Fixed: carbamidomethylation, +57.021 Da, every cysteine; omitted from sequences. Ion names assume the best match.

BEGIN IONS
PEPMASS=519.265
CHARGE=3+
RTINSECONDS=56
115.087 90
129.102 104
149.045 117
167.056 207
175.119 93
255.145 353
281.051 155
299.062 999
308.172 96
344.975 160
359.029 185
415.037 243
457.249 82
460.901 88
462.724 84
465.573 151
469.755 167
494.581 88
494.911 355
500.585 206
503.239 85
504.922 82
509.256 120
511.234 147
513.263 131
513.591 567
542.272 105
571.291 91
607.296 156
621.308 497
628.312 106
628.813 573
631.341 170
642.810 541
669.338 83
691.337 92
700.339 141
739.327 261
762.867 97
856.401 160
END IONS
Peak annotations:
precursor-17^3: 513.591
b17^2: 642.810
y16^2: 621.308
y2-17: 255.145
y12: 856.401
b16^2: 607.296
precursor-18^3: 513.263
y8: 628.312
y14^2: 542.272
y1: 175.119
b18^2: 691.337
y7: 571.291
y5: 457.249
Rank 1: SGR[Methyl]GTGR[Methyl]GGGGGGGGGAPR
Confidence: strong, 85%
Alternatives: none of these - very weak, 15%
Molecular formula: C59H102N28O22
Monoisotopic mass: 1554.7723 Da
Share of listed intensity explained: 36%
From protein: Serine/arginine-rich splicing factor 1 (SRSF1, Q07955)
Residues: 91-109
Taxon: Homo sapiens
Residues the ladder does not order: S1-R3, G4-T5, G6-R7

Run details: Sample source (organism): Homo sapiens. Proteins were subjected to digestion with trypsin. Tandem mass spectra were obtained by HCD.